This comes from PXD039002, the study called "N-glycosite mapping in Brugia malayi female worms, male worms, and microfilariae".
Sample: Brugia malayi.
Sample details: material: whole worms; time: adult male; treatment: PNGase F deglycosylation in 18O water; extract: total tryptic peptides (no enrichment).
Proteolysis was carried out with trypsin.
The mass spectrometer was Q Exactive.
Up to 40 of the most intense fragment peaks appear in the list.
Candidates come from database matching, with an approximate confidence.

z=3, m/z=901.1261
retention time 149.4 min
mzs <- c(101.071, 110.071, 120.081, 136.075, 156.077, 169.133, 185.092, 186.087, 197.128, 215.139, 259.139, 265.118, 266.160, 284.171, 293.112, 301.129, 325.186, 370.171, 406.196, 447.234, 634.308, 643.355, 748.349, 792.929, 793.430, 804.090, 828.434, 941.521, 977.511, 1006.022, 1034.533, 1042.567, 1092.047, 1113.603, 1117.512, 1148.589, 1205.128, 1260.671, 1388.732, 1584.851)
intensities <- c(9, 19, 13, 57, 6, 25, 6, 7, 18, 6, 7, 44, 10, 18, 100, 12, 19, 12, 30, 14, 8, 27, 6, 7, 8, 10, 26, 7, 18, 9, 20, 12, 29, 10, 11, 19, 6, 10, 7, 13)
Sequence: YEILDGGPSGQPVQFATIGQPVYHK [99%]
Mods: none
Theoretical neutral mass: 2700.3548 Da
Error: +0.6 ppm
Matched intensity: 97%
Bond coverage: 16 of 24
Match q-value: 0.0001
From protein: Bm2821 (Bm2821, A0A0H5S484)
Matched peaks: 284.17 -> y2, 447.23 -> y3, 643.36 -> y5, 828.43 -> y7, 941.52 -> y8, 1042.57 -> y9, 1113.60 -> y10, 1260.67 -> y11, 1388.73 -> y12, 1584.85 -> y14, 792.93 -> y14^2+, 977.51 -> y18^2+, 1006.02 -> y19^2+, 1034.53 -> y20^2+, 1092.05 -> y21^2+, 1148.59 -> y22^2+, 1205.13 -> y23^2+, 293.11 -> b2, 406.20 -> b3, 634.31 -> b5, 748.35 -> b7, 1117.51 -> b11, 266.16 -> y2-H2O, 265.12 -> a2, 169.13 -> int(PV-CO), 185.09 -> int(PS), 186.09 -> int(GQ), 197.13 -> int(PV), 215.14 -> int(TI), 301.13 -> int(YH), 325.19 -> int(QPV), 370.17 -> int(PSGQ), 101.07 -> immonium Q, 110.07 -> immonium H, 120.08 -> immonium F, 136.08 -> immonium Y, 793.43 -> y14^2+ isotope